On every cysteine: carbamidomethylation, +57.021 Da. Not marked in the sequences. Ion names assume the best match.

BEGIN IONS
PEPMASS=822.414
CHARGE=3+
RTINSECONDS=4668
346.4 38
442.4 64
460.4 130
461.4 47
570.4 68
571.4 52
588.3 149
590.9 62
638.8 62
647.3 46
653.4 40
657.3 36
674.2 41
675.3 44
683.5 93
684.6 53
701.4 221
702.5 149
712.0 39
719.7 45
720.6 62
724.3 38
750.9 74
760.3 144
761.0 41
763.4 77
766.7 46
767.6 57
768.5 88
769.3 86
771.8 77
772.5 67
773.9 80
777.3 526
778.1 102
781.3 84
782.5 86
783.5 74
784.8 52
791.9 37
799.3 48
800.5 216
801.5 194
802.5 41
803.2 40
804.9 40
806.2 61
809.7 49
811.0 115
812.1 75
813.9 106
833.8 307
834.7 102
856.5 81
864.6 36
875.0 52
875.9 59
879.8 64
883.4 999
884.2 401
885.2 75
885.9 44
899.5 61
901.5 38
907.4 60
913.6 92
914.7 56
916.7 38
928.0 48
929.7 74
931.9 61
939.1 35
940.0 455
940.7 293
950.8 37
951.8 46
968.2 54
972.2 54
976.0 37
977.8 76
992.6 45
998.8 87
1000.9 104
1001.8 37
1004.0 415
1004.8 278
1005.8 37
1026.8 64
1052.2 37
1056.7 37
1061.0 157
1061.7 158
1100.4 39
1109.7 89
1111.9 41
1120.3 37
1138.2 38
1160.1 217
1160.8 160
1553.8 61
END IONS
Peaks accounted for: 883.4 b(15)^2 | 777.3 b(13)^2 | 940.0 b(16)^2 | 1004.0 b(17)^2 | 833.8 b(14)^2 | 701.4 y(6) | 1160.1 b(20)^2 | 800.5 y(7) | 1061.0 b(18)^2 | 588.3 y(5) | 460.4 y(4) | 683.5 y(6)-H2O | 913.6 y(8) | 782.5 y(7)-H2O | 570.4 y(5)-H2O | 1026.8 y(9) | 720.6 b(12)^2 | 914.7 y(8)+i | 684.6 y(6)-H2O+i | 461.4 y(4)+i | 346.4 y(3)
Peptide candidates:
1) NEIM(ox)VAPDKDYFLIVIQNPTE (almost certain)
Modifications: oxidation on M4 | Formula: C111H173N25O36S | Monoisotopic mass: 2464.2196 Da | Matched intensity: 43% | Backbone bonds with an ion: 8 of 20 | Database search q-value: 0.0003 | Source protein: Dynein light chain roadblock-type 1 (Dynlrb1, P62627)

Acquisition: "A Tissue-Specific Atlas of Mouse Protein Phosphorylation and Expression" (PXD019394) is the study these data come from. Sampled organism(s): Mus musculus. The sample: run type: fraction series; material: brain; extract: whole proteome, in-gel tryptic digest; fraction: 12. The proteins had been digested by trypsin. The instrument was LTQ Orbitrap, and the fragmentation method was CID. MS2 resolution: low (0.5 m/z tolerance).